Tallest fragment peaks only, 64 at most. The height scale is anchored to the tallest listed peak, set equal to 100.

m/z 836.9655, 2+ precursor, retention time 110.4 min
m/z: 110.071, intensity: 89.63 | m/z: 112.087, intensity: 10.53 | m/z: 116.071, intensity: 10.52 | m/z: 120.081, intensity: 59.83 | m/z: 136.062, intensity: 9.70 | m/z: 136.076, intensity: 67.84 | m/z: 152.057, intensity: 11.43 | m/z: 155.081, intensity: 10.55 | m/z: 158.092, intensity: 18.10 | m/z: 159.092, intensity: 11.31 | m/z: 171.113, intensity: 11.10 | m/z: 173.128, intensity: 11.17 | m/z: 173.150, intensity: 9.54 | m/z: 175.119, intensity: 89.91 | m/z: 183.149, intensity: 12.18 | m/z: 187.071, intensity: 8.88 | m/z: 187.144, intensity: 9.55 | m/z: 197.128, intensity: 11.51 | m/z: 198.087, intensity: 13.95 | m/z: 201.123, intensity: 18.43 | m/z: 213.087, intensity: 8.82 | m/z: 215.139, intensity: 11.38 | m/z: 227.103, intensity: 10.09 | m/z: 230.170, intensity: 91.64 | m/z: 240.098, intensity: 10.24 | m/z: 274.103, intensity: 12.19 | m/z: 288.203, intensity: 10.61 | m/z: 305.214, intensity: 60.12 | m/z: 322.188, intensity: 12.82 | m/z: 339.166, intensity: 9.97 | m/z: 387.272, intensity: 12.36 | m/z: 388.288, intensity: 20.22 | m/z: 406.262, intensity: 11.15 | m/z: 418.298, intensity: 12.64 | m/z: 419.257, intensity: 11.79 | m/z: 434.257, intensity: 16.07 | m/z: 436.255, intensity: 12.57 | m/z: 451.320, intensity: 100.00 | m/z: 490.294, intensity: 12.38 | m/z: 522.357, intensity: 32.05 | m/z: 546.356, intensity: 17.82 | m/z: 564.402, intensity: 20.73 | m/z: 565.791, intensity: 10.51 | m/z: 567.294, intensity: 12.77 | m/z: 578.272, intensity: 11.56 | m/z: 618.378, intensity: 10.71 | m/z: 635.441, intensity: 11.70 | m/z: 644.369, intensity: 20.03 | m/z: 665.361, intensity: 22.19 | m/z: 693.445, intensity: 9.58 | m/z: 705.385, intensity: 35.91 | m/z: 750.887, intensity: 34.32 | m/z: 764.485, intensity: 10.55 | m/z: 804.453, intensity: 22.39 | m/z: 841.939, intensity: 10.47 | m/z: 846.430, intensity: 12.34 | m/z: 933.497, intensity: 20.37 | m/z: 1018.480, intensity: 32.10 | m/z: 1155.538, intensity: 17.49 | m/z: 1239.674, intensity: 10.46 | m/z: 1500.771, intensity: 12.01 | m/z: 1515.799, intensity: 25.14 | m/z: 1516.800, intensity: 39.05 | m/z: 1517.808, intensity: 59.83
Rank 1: [TMTpro]-ELAYQTFEVLR (confidence 98%)
Mods: a TMTpro tag on the N-terminus | Calculated mass: 1671.9157 Da | Intensity explained: 26% | Organism: Homo sapiens | Precursor neutral mass: 1671.916 Da | Stretches of unproven order: L2-A3, Y4-E8
Identified fragments:
| m/z | ion |
|---|---|
| 175.12 | y1 |
| 136.08 | immonium Y |
| 305.21 | whole tag |
| 120.08 | immonium F |
| 158.09 | y1-NH3 |
| 434.26 | b1 |
| 387.27 | y3 |
| 406.26 | a1 |
| 618.38 | b3 |
| 288.20 | y2 |
| 112.09 | immonium R-NH3 |
| 1239.67 | y10 |

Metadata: Source species: Homo sapiens. Proteins were cut into peptides with trypsin. Instrument used: Orbitrap Exploris 480. Fragmentation used: HCD.